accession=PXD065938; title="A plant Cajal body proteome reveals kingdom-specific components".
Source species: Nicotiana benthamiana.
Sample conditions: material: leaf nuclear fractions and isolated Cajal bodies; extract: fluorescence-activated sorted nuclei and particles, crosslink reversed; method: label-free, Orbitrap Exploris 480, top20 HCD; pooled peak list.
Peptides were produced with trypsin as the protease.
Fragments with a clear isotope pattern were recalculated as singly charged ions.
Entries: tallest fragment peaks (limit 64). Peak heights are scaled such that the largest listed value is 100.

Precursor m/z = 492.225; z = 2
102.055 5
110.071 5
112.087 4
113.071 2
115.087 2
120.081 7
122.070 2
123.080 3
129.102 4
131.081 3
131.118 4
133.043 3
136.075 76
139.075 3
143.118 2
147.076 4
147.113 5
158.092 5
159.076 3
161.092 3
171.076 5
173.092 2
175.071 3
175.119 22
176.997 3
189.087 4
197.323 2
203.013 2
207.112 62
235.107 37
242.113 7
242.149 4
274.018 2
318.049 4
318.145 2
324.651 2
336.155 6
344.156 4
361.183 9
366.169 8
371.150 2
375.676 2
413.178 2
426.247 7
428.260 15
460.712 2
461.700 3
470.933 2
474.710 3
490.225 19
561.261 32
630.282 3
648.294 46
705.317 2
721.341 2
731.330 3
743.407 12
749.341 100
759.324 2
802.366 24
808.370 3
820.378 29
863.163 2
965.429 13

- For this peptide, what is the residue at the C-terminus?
  Arginine [R].

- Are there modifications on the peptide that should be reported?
  Nope.

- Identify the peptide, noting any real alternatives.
  YATSAEADR
Match confidence: almost certain

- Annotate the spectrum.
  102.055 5 E immonium
110.071 5 unknown
112.087 4 R-17 immonium
113.071 2 unknown
115.087 2 unknown
120.081 7 unknown
122.070 2 unknown
123.080 3 unknown
129.102 4 unknown
131.081 3 internal SA-28
131.118 4 unknown
133.043 3 unknown
136.075 76 Y immonium
139.075 3 unknown
143.118 2 unknown
147.076 4 unknown
147.113 5 unknown
158.092 5 y1-17
159.076 3 internal SA
161.092 3 internal TS-28
171.076 5 internal TS-18
173.092 2 internal AT
175.071 3 unknown
175.119 22 y1
176.997 3 unknown
189.087 4 internal TS
197.323 2 unknown
203.013 2 unknown
207.112 62 a2
235.107 37 b2
242.113 7 unknown
242.149 4 unknown
274.018 2 unknown
318.049 4 unknown
318.145 2 b3-18
324.651 2 y6^2+
336.155 6 b3
344.156 4 y3-17
361.183 9 y3
366.169 8 y7-18^2+
371.150 2 unknown
375.676 2 unknown
413.178 2 unknown
426.247 7 unknown
428.260 15 unknown
460.712 2 unknown
461.700 3 unknown
470.933 2 unknown
474.710 3 unknown
490.225 19 y4
561.261 32 y5
630.282 3 y6-18
648.294 46 y6
705.317 2 unknown
721.341 2 unknown
731.330 3 y7-18
743.407 12 unknown
749.341 100 y7
759.324 2 unknown
802.366 24 y8-18
808.370 3 unknown
820.378 29 y8
863.163 2 unknown
965.429 13 unknown

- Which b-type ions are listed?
  b2 and b3.